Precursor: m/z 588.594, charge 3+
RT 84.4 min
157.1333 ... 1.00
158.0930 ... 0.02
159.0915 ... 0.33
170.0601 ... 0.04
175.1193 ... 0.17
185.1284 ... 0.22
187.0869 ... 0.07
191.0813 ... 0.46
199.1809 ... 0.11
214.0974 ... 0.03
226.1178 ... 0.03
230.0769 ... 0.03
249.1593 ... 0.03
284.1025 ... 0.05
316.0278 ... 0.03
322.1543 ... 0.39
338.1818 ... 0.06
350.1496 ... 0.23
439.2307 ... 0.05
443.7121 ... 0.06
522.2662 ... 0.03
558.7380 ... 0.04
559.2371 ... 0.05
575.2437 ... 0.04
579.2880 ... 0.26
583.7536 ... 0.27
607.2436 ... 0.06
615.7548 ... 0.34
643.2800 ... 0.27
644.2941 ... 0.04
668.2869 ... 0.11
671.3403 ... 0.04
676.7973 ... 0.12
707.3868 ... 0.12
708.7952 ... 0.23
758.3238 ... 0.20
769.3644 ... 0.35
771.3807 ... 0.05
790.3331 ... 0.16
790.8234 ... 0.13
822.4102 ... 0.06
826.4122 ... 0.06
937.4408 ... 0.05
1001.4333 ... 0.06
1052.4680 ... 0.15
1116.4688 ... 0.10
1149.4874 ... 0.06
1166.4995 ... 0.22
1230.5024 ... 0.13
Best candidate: AIYWNDDDKGM(ox)TYR
How sure: 99%
Modifications: oxidation on M11; Calculated mass: 1762.7621 Da; Explained intensity: 77%; Protein: Elongation factor G 1 (fusA, Q9HWD2); Location: 190-203; Taxon: Pseudomonas aeruginosa; Order not shown by the fragments: A1-I2, G10-M11
Ions assigned:
157.1333	a2
158.0930	y1-NH3
159.0915	W immonium
175.1193	y1
185.1284	b2
230.0769	int ND
322.1543	int YW-CO
338.1818	y2
350.1496	int YW
439.2307	y3
443.7121	y7++
522.2662	y4-CH4SO
558.7380	y9++
559.2371	y9++ 13C
579.2880	y5-CH4SO
583.7536	y10-CH4SO++
607.2436	y10-NH3++
615.7548	y10++
643.2800	y5
676.7973	y11-CH4SO++
707.3868	y6-CH4SO
708.7952	y11++
758.3238	y12-CH4SO++
771.3807	y6
790.3331	y12++
822.4102	y7-CH4SO
937.4408	y8-CH4SO
1001.4333	y8
1052.4680	y9-CH4SO
1116.4688	y9
1166.4995	y10-CH4SO
1230.5024	y10

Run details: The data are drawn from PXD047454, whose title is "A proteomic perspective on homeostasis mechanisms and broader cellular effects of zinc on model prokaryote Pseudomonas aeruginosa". In terms of species, the sample is from Pseudomonas aeruginosa PAO1. Sample details: material: cells; medium: M9 minimal medium; time: 16 h (mid-log phase). The sample was digested using trypsin. What were the spectra measured on? Q Exactive.